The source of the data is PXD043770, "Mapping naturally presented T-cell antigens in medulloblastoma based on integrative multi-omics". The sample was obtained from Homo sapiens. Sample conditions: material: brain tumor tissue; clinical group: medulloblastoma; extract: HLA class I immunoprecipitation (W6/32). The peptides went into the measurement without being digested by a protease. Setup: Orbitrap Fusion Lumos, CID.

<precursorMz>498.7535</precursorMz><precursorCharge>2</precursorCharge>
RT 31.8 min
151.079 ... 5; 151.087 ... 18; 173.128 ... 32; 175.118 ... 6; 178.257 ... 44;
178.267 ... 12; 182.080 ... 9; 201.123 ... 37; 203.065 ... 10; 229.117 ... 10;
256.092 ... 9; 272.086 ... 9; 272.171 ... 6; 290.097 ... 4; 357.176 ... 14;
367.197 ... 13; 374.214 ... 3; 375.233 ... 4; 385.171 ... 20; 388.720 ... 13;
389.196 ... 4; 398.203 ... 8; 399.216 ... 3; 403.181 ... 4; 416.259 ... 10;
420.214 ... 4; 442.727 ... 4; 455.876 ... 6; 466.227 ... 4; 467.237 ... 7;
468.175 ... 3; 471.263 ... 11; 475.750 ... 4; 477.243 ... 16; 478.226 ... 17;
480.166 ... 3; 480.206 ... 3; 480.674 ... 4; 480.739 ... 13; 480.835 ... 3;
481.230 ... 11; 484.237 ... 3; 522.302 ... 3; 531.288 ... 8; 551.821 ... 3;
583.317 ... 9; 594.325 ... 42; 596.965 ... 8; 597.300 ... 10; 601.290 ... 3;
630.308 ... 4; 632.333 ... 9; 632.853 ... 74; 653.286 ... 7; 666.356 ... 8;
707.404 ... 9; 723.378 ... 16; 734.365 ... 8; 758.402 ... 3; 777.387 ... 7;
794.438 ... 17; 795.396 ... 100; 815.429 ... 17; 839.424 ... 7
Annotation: y(1)+ at 182.080 | y(3)+ at 367.197 | y(5)+ at 594.325 | y(6)+ at 707.404 | y(7)+ at 794.438 | b(2)+ at 203.065 | b(3)+ at 290.097 | b(4)+ at 403.181 | b(6)+ at 630.308 | b(7)+ at 758.402 | b(8)+ at 815.429 | y(4)-H2O+ at 477.243 | y(4)-NH3+ at 478.226 | y(7)-H2O++ at 388.720 | b(3)-H2O+ at 272.086 | b(4)-H2O+ at 385.171 | b(5)-H2O+ at 484.237
ID: SDSLVQKGY
Est. probability: 99%
Mods: none
Chemical formula: C43H69N11O16
Theoretical neutral mass: 995.4924 Da
Explained intensity: 26%
Bond coverage: 6 of 8
Organism: Homo sapiens
Order not fixed by the main ion series: S1-D2, V5-Q6